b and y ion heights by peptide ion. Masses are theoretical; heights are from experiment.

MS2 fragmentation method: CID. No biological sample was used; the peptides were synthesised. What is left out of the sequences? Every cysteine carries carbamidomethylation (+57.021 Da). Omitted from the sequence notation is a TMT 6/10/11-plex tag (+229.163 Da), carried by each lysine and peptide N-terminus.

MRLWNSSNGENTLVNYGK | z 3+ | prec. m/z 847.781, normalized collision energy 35
810.393 100 <b12 2+>
710.403 84 <y4>
916.470 84 <b14 2+>
866.936 75 <b13 2+>
809.472 63 <y5>
973.491 52 <b15 2+>
759.870 38 <b11 2+>
596.361 30 <y3>
433.297 26 <y2>
816.475 26 <b4>
702.848 22 <b10 2+>
1055.023 19 <b16 2+>
922.556 17 <y6>
376.276 15 <y1>
1083.534 9 <b17 2+>
1137.646 9 <y8>
609.816 7 <b8 2+>
1023.604 7 <y7>
638.327 6 <b9 2+>
806.412 6 <y13 2+>
930.518 4 <b5>
956.474 4 <y15 2+>
1104.582 4 <b7>
1218.625 4 <b8>
1404.689 4 <b10>
465.763 3 <b5 2+>
630.396 3 <b3>
633.848 3 <y9 2+>
1017.550 3 <b6>
1091.066 3 <y17 2+>
517.312 2 <b2>
552.795 2 <b7 2+>
662.359 2 <y10 2+>
1275.647 2 <b9>
1518.732 2 <b11>
315.702 1 <b3 2+>
361.211 1 <b1>
509.279 1 <b6 2+>
719.380 1 <y11 2+>
1266.689 1 <y9>
1619.780 1 <b12>
1732.864 1 <b13>
1831.932 1 <b14>

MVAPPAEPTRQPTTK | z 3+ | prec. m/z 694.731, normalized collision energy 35
579.346 100 <y8 2+>
776.438 61 <y12 2+>
531.316 48 <b3>
925.501 36 <b7>
460.279 32 <b2>
811.957 30 <y13 2+>
675.424 28 <y4>
861.491 24 <y14 2+>
640.355 23 <b10 2+>
361.211 21 <b1>
376.276 12 <y1>
727.912 10 <y11 2+>
803.482 10 <y5>
578.371 8 <y3>
796.459 5 <b6>
530.819 4 <y7 2+>
679.385 4 <y10 2+>
853.958 4 <b14 2+>
338.216 3 <y4 2+>
477.323 3 <y2>
628.369 3 <b4>
643.867 3 <y9 2+>
704.384 3 <b11 2+>
1157.684 3 <y8>
480.295 2 <y6 2+>
725.422 1 <b5>
1123.602 1 <b9>
1454.816 1 <y11>
1551.869 1 <y12>

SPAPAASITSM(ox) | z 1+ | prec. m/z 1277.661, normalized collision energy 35
924.535 100 <b8>
1112.615 89 <b10>
961.466 87 <y10>
1025.583 81 <b9>
811.451 56 <b7>
793.376 53 <y8>
724.419 45 <b6>
653.382 32 <b5>
485.292 29 <b3>
625.286 10 <y6>
696.323 8 <y7>
582.345 4 <b4>
864.413 3 <y9>
554.249 2 <y5>
467.217 1 <y4>

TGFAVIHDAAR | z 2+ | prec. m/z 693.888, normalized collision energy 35
1070.583 100 <b8>
317.193 75 <y3>
606.345 62 <b4>
818.497 47 <b6>
535.308 46 <b3>
571.314 39 <b9 2+>
682.363 37 <y6>
705.413 34 <b5>
569.279 26 <y5>
1056.558 26 <y10>
1212.657 23 <b10>
852.469 22 <y8>
781.432 19 <y7>
331.218 17 <b1>
955.556 17 <b7>
432.220 15 <y4>
478.282 11 <b7 2+>
388.239 9 <b2>
999.537 9 <y9>
1141.620 6 <b9>
500.272 4 <y9 2+>
426.738 3 <y8 2+>

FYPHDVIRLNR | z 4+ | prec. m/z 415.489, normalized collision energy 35
443.267 100 <y7 2+>
540.302 46 <b2>
385.753 37 <y6 2+>
373.884 33 <y9 3+>
511.796 33 <y8 2+>
377.239 17 <b1>
560.323 12 <y9 2+>
445.224 10 <b5 2+>
387.710 8 <b4 2+>
637.355 6 <b3>
341.533 5 <y8 3+>
494.758 5 <b6 2+>
175.119 3 <y1>
336.219 3 <y5 2+>
402.246 3 <y3>
641.854 3 <y10 2+>
419.903 2 <b8 3+>
495.612 2 <b10 3+>
186.787 1 <y4 3+>
289.162 1 <y2>
428.239 1 <y10 3+>
551.300 1 <b7 2+>

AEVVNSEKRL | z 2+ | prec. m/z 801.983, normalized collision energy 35
645.461 100 <y3>
958.504 82 <b7>
736.435 64 <b9 2+>
430.250 57 <b2>
529.318 39 <b3>
628.387 39 <b4>
587.361 32 <y8 2+>
975.578 32 <y6>
1074.647 32 <y7>
1173.715 32 <y8>
742.430 21 <b5>
1302.758 18 <y9>
301.207 14 <b1>
658.385 14 <b8 2+>
861.536 14 <y5>
651.883 11 <y9 2+>
829.462 11 <b6>
431.271 7 <y5 2+>
774.503 7 <y4>
1315.762 7 <b8>

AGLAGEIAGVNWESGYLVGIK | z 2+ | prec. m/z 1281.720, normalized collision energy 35
728.414 100 <b6>
1068.625 83 <b10>
546.381 76 <y3>
912.535 76 <b8>
841.498 73 <b7>
1494.815 62 <y11>
969.557 58 <b9>
1065.651 58 <y8>
1650.905 54 <y13>
1721.942 49 <y14>
1497.790 45 <b13>
1182.668 40 <b11>
1194.693 36 <y9>
645.450 29 <y4>
758.534 29 <y5>
1380.772 29 <y10>
978.619 26 <y7>
542.350 22 <b4>
1368.747 21 <b12>
376.276 19 <y1>
471.313 19 <b3>
1835.026 19 <y15>
1917.991 18 <b17>
1804.907 17 <b16>
599.371 15 <b5>
921.597 14 <y6>
489.360 12 <y2>
1584.822 10 <b14>
1593.884 9 <y12>
1641.843 8 <b15>
982.538 6 <y16 2+>
1046.568 5 <y18 2+>
1103.109 5 <y19 2+>
358.229 4 <b2>
797.446 4 <y12 2+>
861.475 4 <y14 2+>
1964.069 4 <y16>
825.956 3 <y13 2+>
1131.620 3 <y20 2+>
747.911 1 <y11 2+>

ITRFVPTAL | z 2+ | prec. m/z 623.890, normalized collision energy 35
558.342 100 <b8 2+>
846.540 59 <b5>
522.824 50 <b7 2+>
401.239 35 <y4>
423.774 28 <b5 2+>
904.525 23 <y8>
500.308 21 <y5>
472.300 14 <b6 2+>
374.239 13 <b4 2+>
600.403 12 <b3>
1044.640 9 <b7>
402.242 7 <y7 2+>
343.254 6 <b1>
747.471 6 <b4>
803.477 4 <y7>
1115.677 4 <b8>
203.139 3 <y2>
444.302 3 <b2>
304.187 2 <y3>

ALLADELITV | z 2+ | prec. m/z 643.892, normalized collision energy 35
1068.650 100 <b8>
955.566 44 <b7>
219.134 29 <y2>
842.482 15 <b6>
332.218 3 <y3>

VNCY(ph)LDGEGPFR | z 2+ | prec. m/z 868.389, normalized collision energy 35
662.326 100 <y6>
1074.453 91 <b6>
476.262 34 <y4>
1260.517 24 <b8>
846.342 13 <b4>
1407.540 11 <y11>
329.239 6 <b1>
959.426 6 <b5>
443.282 5 <b2>
777.353 4 <y7>
1131.474 4 <b7>
1317.538 4 <b9>
1561.660 4 <b11>
419.240 3 <y3>
1293.497 3 <y10>
603.312 2 <b3>
605.304 2 <y5>
890.437 2 <y8>
1133.466 2 <y9>
704.274 1 <y11 2+>

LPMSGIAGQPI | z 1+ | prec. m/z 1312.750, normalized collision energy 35
1084.602 100 <b9>
970.503 15 <y10>
828.485 13 <b6>
899.522 13 <b7>
742.409 12 <y8>
956.544 9 <b8>
715.401 5 <b5>
658.380 3 <b4>
571.348 2 <b3>
1181.655 2 <b10>

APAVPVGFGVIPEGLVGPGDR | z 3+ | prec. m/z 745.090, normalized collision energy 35
996.511 100 <y10>
501.242 59 <y5>
498.759 36 <y10 2+>
735.391 29 <y15 2+>
1237.751 23 <b11>
444.220 21 <y4>
568.366 21 <b4>
555.301 20 <y11 2+>
713.394 14 <y7>
1109.595 14 <y11>
600.310 12 <y6>
604.835 11 <y12 2+>
1124.667 9 <b10>
706.880 8 <y14 2+>
770.416 8 <y8>
633.346 6 <y13 2+>
665.418 6 <b5>
764.487 6 <b6>
821.508 6 <b7>
1025.598 5 <b9>
301.207 3 <b1>
833.452 3 <y17 2+>
882.986 3 <y18 2+>
899.458 3 <y9>
968.577 3 <b8>
398.260 2 <b2>
450.233 2 <y9 2+>
469.297 2 <b3>
918.504 2 <y19 2+>
967.031 2 <y20 2+>
1265.685 2 <y13>

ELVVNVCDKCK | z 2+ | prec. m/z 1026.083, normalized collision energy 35
893.564 100 <y3>
1158.603 69 <b8>
571.365 43 <b3>
1381.733 41 <y7>
1480.802 30 <y8>
472.297 26 <b2>
846.981 26 <y10 2+>
1008.591 24 <y4>
883.545 23 <b6>
670.434 22 <b4>
784.477 19 <b5>
1168.622 16 <y5>
359.213 15 <b1>
1267.690 13 <y6>
1579.870 12 <y9>
1692.954 9 <y10>
691.370 7 <y7 2+>
740.904 7 <y8 2+>
536.306 6 <y2>
376.276 5 <y1>
790.439 5 <y9 2+>
838.449 5 <b10 2+>
1515.860 5 <b9>
1675.891 3 <b10>
584.815 2 <y5 2+>
634.349 2 <y6 2+>
1043.576 2 <b7>
758.434 1 <b9 2+>

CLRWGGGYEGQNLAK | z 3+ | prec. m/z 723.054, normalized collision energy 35
804.383 100 <b12 2+>
654.821 77 <b9 2+>
447.313 57 <y2>
376.276 43 <y1>
860.925 43 <b13 2+>
747.362 42 <b11 2+>
674.440 38 <y4>
859.520 36 <y6>
896.444 29 <b14 2+>
560.397 28 <y3>
659.386 22 <b3>
576.317 20 <y8 2+>
683.332 16 <b10 2+>
889.481 16 <y14 2+>
590.300 14 <b8 2+>
633.338 14 <y10 2+>
988.562 13 <y7>
832.939 9 <y13 2+>
390.201 7 <b1>
802.498 7 <y5>
959.508 7 <b6>
1308.636 7 <b9>
330.197 6 <b3 2+>
503.285 6 <b2>
508.768 6 <b7 2+>
661.849 4 <y11 2+>
1151.626 4 <y8>
1179.593 4 <b8>
430.264 3 <y6 2+>
451.747 3 <b5 2+>
480.258 3 <b6 2+>
494.785 3 <y7 2+>
604.827 3 <y9 2+>
845.465 3 <b4>
902.487 3 <b5>
1016.530 3 <b7>
1365.657 3 <b10>
754.888 1 <y12 2+>
1322.690 1 <y11>
1493.716 1 <b11>
1508.770 1 <y12>
1607.759 1 <b12>